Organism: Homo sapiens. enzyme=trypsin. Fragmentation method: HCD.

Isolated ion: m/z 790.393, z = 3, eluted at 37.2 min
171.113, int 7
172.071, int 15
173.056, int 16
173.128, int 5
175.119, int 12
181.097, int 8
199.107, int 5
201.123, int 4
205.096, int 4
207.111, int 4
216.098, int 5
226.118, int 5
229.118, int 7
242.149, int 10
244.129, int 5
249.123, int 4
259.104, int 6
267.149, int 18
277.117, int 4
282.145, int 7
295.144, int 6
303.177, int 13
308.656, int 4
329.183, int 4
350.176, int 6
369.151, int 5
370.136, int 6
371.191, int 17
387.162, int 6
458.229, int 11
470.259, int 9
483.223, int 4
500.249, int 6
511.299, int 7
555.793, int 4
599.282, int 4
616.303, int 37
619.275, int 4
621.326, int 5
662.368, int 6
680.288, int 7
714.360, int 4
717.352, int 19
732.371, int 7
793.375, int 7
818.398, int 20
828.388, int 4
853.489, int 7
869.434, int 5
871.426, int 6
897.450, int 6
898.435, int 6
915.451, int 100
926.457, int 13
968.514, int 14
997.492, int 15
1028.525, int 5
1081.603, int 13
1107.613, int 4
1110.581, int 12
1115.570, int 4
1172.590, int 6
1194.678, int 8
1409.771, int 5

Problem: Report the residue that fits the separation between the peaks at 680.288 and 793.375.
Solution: Taking the difference yields 113.087, in agreement with leucine or isoleucine (L/I), residue mass 113.084.

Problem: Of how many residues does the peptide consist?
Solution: Residues: 20.

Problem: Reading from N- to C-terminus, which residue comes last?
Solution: Arginine (R).

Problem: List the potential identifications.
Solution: [+43.0058]-ETDKYIKEFGSLPTTPSEQR
Reliability: 0.99

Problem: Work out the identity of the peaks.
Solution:
175.119 y1
303.177 y2
616.303 y5
308.656 y5++
717.352 y6
818.398 y7
915.451 y8
458.229 y8++
1115.570 y10
1172.590 y11
173.056 b1
680.288 b5
793.375 b6
350.176 y6-H2O++
897.450 y8-H2O
898.435 y8-NH3
171.113 PT-CO internal
173.128 SL-CO internal
181.097 PT-H2O internal
199.107 PT internal
201.123 SL internal
205.096 FG internal
244.129 DK internal
249.123 EF-CO internal
277.117 EF internal